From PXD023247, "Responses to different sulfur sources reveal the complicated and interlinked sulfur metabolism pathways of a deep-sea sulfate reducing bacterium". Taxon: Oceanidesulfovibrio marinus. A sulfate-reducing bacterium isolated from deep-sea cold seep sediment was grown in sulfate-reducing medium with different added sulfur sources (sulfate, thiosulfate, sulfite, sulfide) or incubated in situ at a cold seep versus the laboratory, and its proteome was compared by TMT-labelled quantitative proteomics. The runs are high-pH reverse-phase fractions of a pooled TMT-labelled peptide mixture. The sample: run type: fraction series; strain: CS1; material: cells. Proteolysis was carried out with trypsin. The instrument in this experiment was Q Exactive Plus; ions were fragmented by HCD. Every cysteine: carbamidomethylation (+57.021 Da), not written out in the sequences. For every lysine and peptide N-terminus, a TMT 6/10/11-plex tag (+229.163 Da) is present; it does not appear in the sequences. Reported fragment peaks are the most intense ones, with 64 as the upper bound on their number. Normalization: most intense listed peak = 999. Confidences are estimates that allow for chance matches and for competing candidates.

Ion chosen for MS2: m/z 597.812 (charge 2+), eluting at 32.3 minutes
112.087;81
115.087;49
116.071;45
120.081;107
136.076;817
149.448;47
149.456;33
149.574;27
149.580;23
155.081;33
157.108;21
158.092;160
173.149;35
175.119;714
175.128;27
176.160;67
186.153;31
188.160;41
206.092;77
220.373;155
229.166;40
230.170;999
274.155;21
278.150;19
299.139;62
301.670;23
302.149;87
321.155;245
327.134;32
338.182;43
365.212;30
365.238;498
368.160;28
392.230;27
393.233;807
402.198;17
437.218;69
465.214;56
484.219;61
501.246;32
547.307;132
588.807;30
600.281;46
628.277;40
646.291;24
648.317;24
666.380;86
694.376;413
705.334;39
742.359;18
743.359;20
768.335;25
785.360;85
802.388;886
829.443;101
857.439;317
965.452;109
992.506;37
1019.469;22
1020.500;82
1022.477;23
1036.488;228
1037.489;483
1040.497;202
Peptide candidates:
1. YPGFYYR	firm, 99%
PTMs: only the fixed ones; Monoisotopic mass: 1193.6072 Da; Intensity explained: 77%; Cleavages seen: 6 of 6; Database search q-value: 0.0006; Measured neutral mass: 1193.609 Da; Order not shown by the fragments: none
Labelled peaks: 112.087 immonium R-NH3 | 120.081 immonium F | 136.076 immonium Y | 155.081 PG internal | 157.108 y1-H2O | 158.092 y1-NH3 | 175.119 y1 | 230.170 whole tag | 299.139 YY-CO internal | 302.149 PGF internal | 321.155 y2-NH3 | 327.134 YY internal | 338.182 y2 | 365.238 a1 | 368.160 GFY internal | 393.233 b1 | 465.214 PGFY internal | 484.219 y3-NH3 | 501.246 y3 | 547.307 b3 | 588.807 precursor-H2O²⁺ | 628.277 PGFYY internal | 648.317 y4 | 666.380 a4 | 694.376 b4 | 705.334 y5 | 785.360 y6-NH3 | 802.388 y6 | 829.443 a5 | 857.439 b5 | 992.506 a6 | 1020.500 b6